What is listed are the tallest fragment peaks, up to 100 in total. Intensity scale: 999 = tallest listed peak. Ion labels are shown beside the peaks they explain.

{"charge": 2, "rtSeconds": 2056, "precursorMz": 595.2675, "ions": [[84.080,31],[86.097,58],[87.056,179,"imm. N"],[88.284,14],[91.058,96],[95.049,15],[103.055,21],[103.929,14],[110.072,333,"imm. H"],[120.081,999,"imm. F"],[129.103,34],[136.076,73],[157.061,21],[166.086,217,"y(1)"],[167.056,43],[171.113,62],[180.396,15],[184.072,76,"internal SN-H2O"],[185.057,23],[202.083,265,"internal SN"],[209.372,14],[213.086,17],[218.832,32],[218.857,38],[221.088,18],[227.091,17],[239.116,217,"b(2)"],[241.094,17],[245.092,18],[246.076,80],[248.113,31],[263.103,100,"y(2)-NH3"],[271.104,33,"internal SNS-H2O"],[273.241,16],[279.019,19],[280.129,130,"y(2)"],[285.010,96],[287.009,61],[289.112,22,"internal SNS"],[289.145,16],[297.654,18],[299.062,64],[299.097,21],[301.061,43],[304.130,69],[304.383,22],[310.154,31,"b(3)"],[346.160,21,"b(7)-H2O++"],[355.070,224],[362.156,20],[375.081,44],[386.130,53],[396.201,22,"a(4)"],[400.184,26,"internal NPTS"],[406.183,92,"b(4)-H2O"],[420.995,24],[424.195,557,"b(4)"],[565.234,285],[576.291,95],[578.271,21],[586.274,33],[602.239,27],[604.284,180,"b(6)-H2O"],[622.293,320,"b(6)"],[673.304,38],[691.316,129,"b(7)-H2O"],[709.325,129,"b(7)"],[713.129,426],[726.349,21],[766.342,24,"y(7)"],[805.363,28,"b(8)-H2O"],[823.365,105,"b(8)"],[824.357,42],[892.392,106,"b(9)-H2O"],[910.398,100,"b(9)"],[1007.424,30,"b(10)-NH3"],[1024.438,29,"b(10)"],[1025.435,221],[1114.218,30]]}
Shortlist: {"HTANPTSNSNF": "near certain"}
Chemical formula: C49H72N16O19 | Mass error: +3.8 ppm | Explained intensity: 61% | Bond coverage: 8 of 10 | Protein: CCR4-NOT transcription complex subunit 4 (CNOT4, O95628) | Organism: Homo sapiens | Measured neutral mass: 1188.520 Da | Stretches of unproven order: H1-T2, P5-T6

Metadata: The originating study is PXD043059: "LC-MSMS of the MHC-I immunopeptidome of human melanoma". Species of origin: Homo sapiens. The sample: extract: MHC class I immunoprecipitated peptides. A protease was not used on the sample before the peptides were measured. Spectrometer: orbitrap.